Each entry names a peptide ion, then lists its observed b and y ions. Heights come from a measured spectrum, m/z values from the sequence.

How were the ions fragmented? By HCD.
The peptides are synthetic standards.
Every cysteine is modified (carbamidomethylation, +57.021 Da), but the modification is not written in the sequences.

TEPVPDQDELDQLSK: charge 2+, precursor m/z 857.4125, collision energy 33
{147.113, 3} <y1>
{231.098, 41} <b2>
{234.145, 10} <y2>
{328.150, 23} <b3>
{347.229, 4} <y3>
{427.219, 7} <b4>
{475.287, 9} <y4>
{538.267, 1} <y9 2+>
{590.314, 10} <y5>
{644.307, 90} <y11 2+>
{693.841, 3} <y12 2+>
{703.398, 6} <y6>
{742.367, 11} <y13 2+>
{832.441, 9} <y7>
{947.468, 9} <y8>
{1075.527, 9} <y9>
{1190.554, 11} <y10>
{1287.606, 100} <y11>
{1386.675, 3} <y12>
{1483.728, 9} <y13>

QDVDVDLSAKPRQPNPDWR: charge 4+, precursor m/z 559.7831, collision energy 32
{175.119, 5} <y1>
{244.093, 7} <b2>
{287.143, 4} <y4 2+>
{343.161, 2} <b3>
{344.164, 2} <y5 2+>
{361.198, 100} <y2>
{389.200, 1} <y9 3+>
{392.690, 1} <y6 2+>
{431.899, 1} <y10 3+>
{455.578, 1} <y11 3+>
{458.188, 1} <b4>
{476.225, 1} <y3>
{484.588, 9} <y12 3+>
{484.920, 9} <b13 3+>
{522.283, 21} <y13 3+>
{534.770, 2} <y8 2+>
{555.285, 32} <b15 3+>
{557.257, 1} <b5>
{560.625, 23} <y14 3+>
{573.278, 9} <y4>
{583.297, 63} <y9 2+>
{584.796, 2} <b11 2+>
{587.636, 1} <b16 3+>
{593.648, 18} <y15 3+>
{625.978, 4} <b17 3+>
{631.990, 42} <y16 3+>
{647.344, 14} <y10 2+>
{662.846, 1} <b12 2+>
{665.013, 6} <y17 3+>
{672.284, 1} <b6>
{682.863, 26} <y11 2+>
{687.321, 1} <y5>
{703.355, 3} <y18 3+>
{726.379, 54} <y12 2+>
{726.876, 40} <b13 2+>
{775.402, 1} <b14 2+>
{782.921, 18} <y13 2+>
{784.374, 4} <y6>
{785.368, 2} <b7>
{832.424, 8} <b15 2+>
{840.434, 35} <y14 2+>
{889.968, 5} <y15 2+>
{912.432, 1} <y7>
{938.463, 1} <b17 2+>
{947.482, 6} <y16 2+>

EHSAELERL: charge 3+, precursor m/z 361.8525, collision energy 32
{132.102, 22} <y1>
{267.109, 43} <b2>
{288.203, 25} <y2>
{354.141, 21} <b3>
{417.246, 100} <y3>
{425.178, 20} <b4>
{530.330, 42} <y4>
{554.221, 10} <b5>

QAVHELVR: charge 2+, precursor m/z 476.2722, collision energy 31
{175.119, 71} <y1>
{200.103, 21} <b2>
{274.187, 12} <y2>
{299.171, 12} <b3>
{327.190, 100} <y5 2+>
{376.724, 21} <y6 2+>
{387.271, 36} <y3>
{412.243, 9} <y7 2+>
{516.314, 75} <y4>
{653.373, 99} <y5>
{752.441, 63} <y6>
{777.425, 3} <b7>
{823.478, 11} <y7>

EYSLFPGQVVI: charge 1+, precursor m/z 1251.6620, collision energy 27
{293.113, 3} <b2>
{493.229, 4} <b4>
{612.372, 100} <y6>
{640.298, 6} <b5>
{759.440, 16} <y7>
{922.430, 7} <b8>
{1021.499, 14} <b9>

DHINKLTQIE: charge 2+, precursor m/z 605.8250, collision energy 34
{148.060, 100} <y1>
{253.093, 98} <b2>
{261.145, 64} <y2>
{361.203, 9} <b6 2+>
{366.177, 30} <b3>
{389.203, 5} <y3>
{411.727, 13} <b7 2+>
{475.756, 24} <b8 2+>
{480.220, 20} <b4>
{490.251, 10} <y4>
{532.298, 13} <b9 2+>
{548.311, 26} <y9 2+>
{608.315, 14} <b5>
{721.399, 19} <b6>
{731.430, 7} <y6>
{822.447, 12} <b7>
{845.473, 22} <y7>
{950.505, 19} <b8>
{958.557, 17} <y8>

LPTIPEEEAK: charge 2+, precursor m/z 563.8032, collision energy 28
{147.113, 3} <y1>
{211.144, 13} <b2>
{218.150, 8} <y2>
{312.192, 23} <b3>
{347.193, 2} <y3>
{351.669, 9} <y6 2+>
{408.211, 1} <y7 2+>
{425.276, 10} <b4>
{458.735, 1} <y8 2+>
{476.235, 3} <y4>
{507.261, 100} <y9 2+>
{605.278, 1} <y5>
{651.371, 1} <b6>
{702.330, 71} <y6>
{780.414, 1} <b7>
{815.415, 9} <y7>
{909.456, 1} <b8>
{916.462, 21} <y8>
{980.494, 1} <b9>
{1013.515, 6} <y9>

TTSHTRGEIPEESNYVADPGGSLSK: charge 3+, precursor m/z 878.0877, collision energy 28
{147.113, 1} <y1>
{203.103, 1} <b2>
{234.145, 4} <y2>
{323.182, 2} <y7 2+>
{347.229, 2} <y3>
{427.194, 2} <b4>
{434.261, 2} <y4>
{435.707, 9} <b8 2+>
{465.748, 1} <y10 2+>
{491.282, 2} <y5>
{492.249, 17} <b9 2+>
{528.241, 1} <b5>
{540.775, 4} <b10 2+>
{548.304, 2} <y6>
{605.297, 12} <b11 2+>
{645.357, 100} <y7>
{669.818, 20} <b12 2+>
{684.342, 2} <b6>
{713.334, 16} <b13 2+>
{760.384, 22} <y8>
{770.355, 48} <b14 2+>
{825.386, 21} <y16 2+>
{831.421, 61} <y9>
{851.887, 55} <b15 2+>
{870.406, 17} <b8>
{881.928, 2} <y17 2+>
{901.421, 25} <b16 2+>
{930.489, 47} <y10>
{936.940, 8} <b17 2+>
{983.490, 71} <b9>
{994.453, 17} <b18 2+>
{1093.552, 17} <y11>
{1103.535, 3} <y21 2+>
{1143.517, 1} <b22 2+>
{1207.595, 7} <y12>
{1209.586, 6} <b11>
{1215.580, 2} <y23 2+>
{1294.627, 7} <y13>
{1338.628, 7} <b12>
{1423.670, 2} <y14>
{1425.661, 3} <b13>
{1539.703, 3} <b14>
{1649.765, 3} <y16>

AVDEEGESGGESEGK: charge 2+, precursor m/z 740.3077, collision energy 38
{147.113, 8} <y1>
{171.113, 62} <b2>
{204.134, 49} <y2>
{286.140, 72} <b3>
{333.177, 12} <y3>
{415.182, 12} <b4>
{420.209, 70} <y4>
{549.251, 10} <y5>
{606.273, 27} <y6>
{663.294, 59} <y7>
{750.326, 83} <y8>
{879.369, 21} <y9>
{936.391, 100} <y10>
{1065.433, 31} <y11>
{1194.476, 9} <y12>
{1309.503, 26} <y13>

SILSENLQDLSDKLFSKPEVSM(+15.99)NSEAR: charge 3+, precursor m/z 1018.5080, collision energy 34
{175.119, 12} <y1>
{201.123, 100} <b2>
{246.156, 23} <y2>
{314.207, 22} <b3>
{375.199, 3} <y3>
{401.239, 8} <b4>
{462.231, 5} <y4>
{530.282, 3} <b5>
{568.256, 17} <y10 2+>
{576.274, 6} <y5>
{632.304, 4} <y11 2+>
{644.325, 5} <b6>
{675.820, 2} <y12 2+>
{722.370, 1} <b13 2+>
{723.309, 4} <y6>
{749.354, 4} <y13 2+>
{757.409, 6} <b7>
{810.341, 14} <y7>
{869.943, 7} <y15 2+>
{885.468, 1} <b8>
{909.409, 8} <y8>
{927.457, 3} <y16 2+>
{970.973, 4} <y17 2+>
{1000.495, 3} <b9>
{1027.515, 8} <y18 2+>
{1038.452, 4} <y9>
{1085.028, 7} <y19 2+>
{1135.505, 59} <y10>
{1149.057, 5} <y20 2+>
{1200.611, 5} <b11>
{1205.600, 4} <y21 2+>
{1262.621, 5} <y22 2+>
{1263.600, 9} <y11>
{1327.142, 3} <y23 2+>
{1350.632, 9} <y12>
{1427.200, 4} <y25 2+>
{1497.700, 7} <y13>
{1556.817, 2} <b14>
{1610.784, 3} <y14>

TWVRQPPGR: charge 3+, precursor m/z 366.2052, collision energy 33
{175.119, 19} <y1>
{213.627, 5} <y4 2+>
{232.140, 3} <y2>
{288.134, 7} <b2>
{329.193, 23} <y3>
{336.185, 2} <b5 2+>
{355.706, 11} <y6 2+>
{405.241, 100} <y7 2+>
{426.246, 22} <y4>
{498.280, 46} <y8 2+>
{543.304, 2} <b4>
{554.305, 8} <y5>
{671.362, 5} <b5>